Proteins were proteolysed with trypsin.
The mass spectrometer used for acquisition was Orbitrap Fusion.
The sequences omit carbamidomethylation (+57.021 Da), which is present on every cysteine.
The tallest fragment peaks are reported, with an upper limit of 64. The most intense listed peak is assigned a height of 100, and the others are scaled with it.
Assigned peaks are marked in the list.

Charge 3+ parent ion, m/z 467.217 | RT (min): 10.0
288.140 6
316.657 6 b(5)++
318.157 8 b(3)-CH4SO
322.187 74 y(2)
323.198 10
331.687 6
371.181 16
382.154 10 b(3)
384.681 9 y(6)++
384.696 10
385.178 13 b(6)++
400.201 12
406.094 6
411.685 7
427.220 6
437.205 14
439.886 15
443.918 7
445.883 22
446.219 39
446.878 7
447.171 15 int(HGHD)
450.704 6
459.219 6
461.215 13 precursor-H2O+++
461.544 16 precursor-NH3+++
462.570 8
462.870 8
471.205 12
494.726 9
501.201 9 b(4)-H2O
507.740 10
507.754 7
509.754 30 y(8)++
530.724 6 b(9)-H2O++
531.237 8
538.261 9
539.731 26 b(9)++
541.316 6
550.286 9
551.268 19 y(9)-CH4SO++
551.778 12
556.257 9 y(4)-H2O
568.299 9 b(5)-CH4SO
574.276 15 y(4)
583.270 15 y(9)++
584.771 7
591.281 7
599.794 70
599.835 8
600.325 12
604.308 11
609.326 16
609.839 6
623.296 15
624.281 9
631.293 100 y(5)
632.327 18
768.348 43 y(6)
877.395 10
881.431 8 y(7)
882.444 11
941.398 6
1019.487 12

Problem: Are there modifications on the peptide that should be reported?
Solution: Yes, oxidation on M3.

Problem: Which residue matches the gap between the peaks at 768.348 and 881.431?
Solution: Peak-to-peak difference 113.083; matches leucine or isoleucine (L/I), residue mass 113.084.

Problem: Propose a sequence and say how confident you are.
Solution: HPM(+15.99)HLHGHDFR
Conf.: firm

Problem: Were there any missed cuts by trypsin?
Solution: None.

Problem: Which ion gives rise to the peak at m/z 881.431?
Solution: m/z 881.431, ion y(7), the last 7 residues (LHGHDFR), charge 1+.